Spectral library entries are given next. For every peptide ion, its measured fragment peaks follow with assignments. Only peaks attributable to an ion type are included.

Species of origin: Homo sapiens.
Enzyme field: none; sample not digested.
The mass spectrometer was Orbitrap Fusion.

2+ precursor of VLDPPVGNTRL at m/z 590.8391
1180.671 999 [precursor] / 853.490 913 [y8] / 756.438 298 [y7] / 968.515 223 [y9] / 560.316 83 [y5] / 185.165 68 [a2] / 659.384 61 [y6] / 328.187 52 [b3] / 213.160 42 [b2] / 86.095 32 [Imm-L/I] /
836.465 27 [y8-NH3] / 739.412 18 [y7-NH3]
Match confidence: 0.99